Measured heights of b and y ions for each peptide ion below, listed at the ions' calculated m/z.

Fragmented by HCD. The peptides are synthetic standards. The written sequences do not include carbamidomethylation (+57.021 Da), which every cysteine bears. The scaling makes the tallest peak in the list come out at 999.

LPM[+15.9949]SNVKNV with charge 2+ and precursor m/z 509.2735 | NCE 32
  118.086   35 <y1>
  211.144   72 <b2>
  232.129   252 <y2>
  358.180   24 <b3>
  360.224   128 <y3>
  393.713   11 <b7++>
  404.205   13 <y7++>
  445.212   24 <b4>
  450.734   67 <b8++>
  452.731   999 <y8++>
  459.293   28 <y4>
  559.254   63 <b5>
  573.336   26 <y5>
  658.323   151 <b6>
  660.367   106 <y6>
  786.418   82 <b7>
  807.403   117 <y7>
  900.461   6 <b8>
  904.456   81 <y8>

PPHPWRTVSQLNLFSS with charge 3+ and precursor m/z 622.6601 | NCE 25
  106.050   86 <y1>
  193.082   363 <y2>
  332.172   10 <b3>
  340.150   34 <y3>
  593.809   41 <b10++>
  650.352   66 <b11++>
  707.373   545 <b12++>
  763.915   999 <b13++>
  837.449   812 <b14++>
  872.453   64 <b7>
  880.965   141 <b15++>

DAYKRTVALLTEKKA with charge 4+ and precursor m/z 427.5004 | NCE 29
  173.626   28 <y3++>
  187.071   201 <b2>
  218.150   223 <y2>
  238.147   28 <y4++>
  288.671   275 <y5++>
  317.669   28 <b5++>
  345.213   110 <y6++>
  346.245   281 <y3>
  350.135   31 <b3>
  401.755   39 <y7++>
  410.591   44 <y11+++>
  417.727   44 <b7++>
  437.274   60 <y8++>
  475.287   285 <y4>
  497.284   27 <b13+++>
  507.643   676 <y13+++>
  509.788   999 <b9++>
  531.323   142 <y14+++>
  537.332   14 <y10++>
  539.982   139 <b14+++>
  566.330   194 <b10++>
  576.335   724 <y5>
  616.854   31 <b11++>
  679.430   17 <y12++>
  681.375   30 <b12++>
  689.419   140 <y6>
  735.378   16 <b6>
  745.422   16 <b13++>
  760.962   12 <y13++>
  802.503   25 <y7>
  834.447   31 <b7>
  873.540   20 <y8>
  905.484   47 <b8>
  1018.568   47 <b9>

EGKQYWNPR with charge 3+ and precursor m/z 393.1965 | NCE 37
  136.589   76 <y2++>
  175.119   781 <y1>
  272.172   999 <y2>
  386.215   533 <y3>
  443.225   35 <b4>
  572.294   203 <y4>
  606.288   11 <b5>
  735.357   41 <y5>
  863.416   33 <y6>

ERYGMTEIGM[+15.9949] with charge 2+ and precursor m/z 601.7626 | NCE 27
  166.053   500 <y1>
  223.075   999 <y2>
  286.151   36 <b2>
  336.159   234 <y3>
  434.187   25 <b7++>
  465.201   20 <y4>
  490.729   14 <b8++>
  506.236   20 <b4>
  519.240   15 <b9++>
  566.249   38 <y5>
  637.276   111 <b5>
  738.324   103 <b6>
  867.367   819 <b7>
  917.374   19 <y8>
  980.451   846 <b8>
  1037.472   423 <b9>

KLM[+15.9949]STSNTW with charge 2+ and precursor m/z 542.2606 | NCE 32
  205.097   999 <y1>
  242.186   54 <b2>
  306.145   433 <y2>
  389.222   210 <b3>
  420.188   4 <y3>
  440.216   129 <b8++>
  476.254   57 <b4>
  507.220   10 <y4>
  577.301   136 <b5>
  664.333   128 <b6>
  778.376   450 <b7>
  879.424   244 <b8>

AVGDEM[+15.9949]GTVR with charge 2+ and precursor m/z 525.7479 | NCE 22
  171.113   796 <b2>
  175.119   68 <y1>
  228.134   76 <b3>
  274.187   40 <y2>
  290.150   2 <y5++>
  343.161   85 <b4>
  354.671   28 <y6++>
  375.235   15 <y3>
  412.184   19 <y7++>
  432.257   103 <y4>
  440.695   546 <y8++>
  472.204   37 <b5>
  490.229   272 <y9++>
  579.292   98 <y5>
  619.239   27 <b6>
  676.261   4 <b7>
  708.334   99 <y6>
  777.308   9 <b8>
  823.361   65 <y7>
  876.377   17 <b9>
  880.383   999 <y8>
  979.451   5 <y9>

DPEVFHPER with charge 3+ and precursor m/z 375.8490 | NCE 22
  175.119   62 <y1>
  201.111   261 <y3++>
  213.087   203 <b2>
  269.640   240 <y4++>
  304.162   38 <y2>
  342.130   145 <b3>
  343.174   581 <y5++>
  363.166   69 <b6++>
  392.709   441 <y6++>
  401.214   830 <y3>
  441.198   48 <b4>
  457.230   999 <y7++>
  505.756   335 <y8++>
  538.273   170 <y4>
  588.266   50 <b5>
  685.342   156 <y5>
  784.410   13 <y6>

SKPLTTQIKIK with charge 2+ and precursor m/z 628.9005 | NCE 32
  147.113   375 <y1>
  216.134   362 <b2>
  260.197   256 <y2>
  313.187   24 <b3>
  388.292   67 <y3>
  435.258   39 <b8++>
  472.811   35 <y8++>
  501.376   45 <y4>
  521.337   861 <y9++>
  628.366   340 <b6>
  730.482   127 <y6>
  831.530   445 <y7>
  944.614   124 <y8>
  1041.667   999 <y9>

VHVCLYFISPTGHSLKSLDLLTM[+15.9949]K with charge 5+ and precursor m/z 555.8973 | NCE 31
  147.113   102 <y1>
  237.135   216 <b2>
  294.148   118 <y2>
  336.203   203 <b3>
  386.694   47 <b6++>
  395.196   144 <y3>
  425.241   81 <y7++>
  496.234   543 <b4>
  508.280   98 <y4>
  520.620   83 <y14+++>
  532.805   29 <y9++>
  552.971   774 <y15+++>
  581.982   670 <y16+++>
  609.318   999 <b5>
  619.677   47 <y17+++>
  621.364   142 <y5>
  632.863   58 <y11++>
  701.392   63 <y12++>
  729.903   135 <y13++>
  736.391   152 <y6>
  772.381   520 <b6>
  780.427   180 <y14++>
  828.953   520 <y15++>
  849.475   38 <y7>
  872.469   668 <y16++>
  919.449   227 <b7>
  929.011   81 <y17++>
  936.507   108 <y8>
  1064.602   34 <y9>
  1264.718   32 <y11>

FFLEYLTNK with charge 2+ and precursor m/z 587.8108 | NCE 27
  147.113   15 <y1>
  261.156   62 <y2>
  295.144   481 <b2>
  362.203   109 <y3>
  408.228   69 <b3>
  440.742   39 <y7++>
  475.287   75 <y4>
  514.277   28 <y8++>
  537.271   38 <b4>
  638.351   252 <y5>
  700.334   15 <b5>
  767.393   402 <y6>
  813.418   6 <b6>
  880.477   999 <y7>
  1027.546   150 <y8>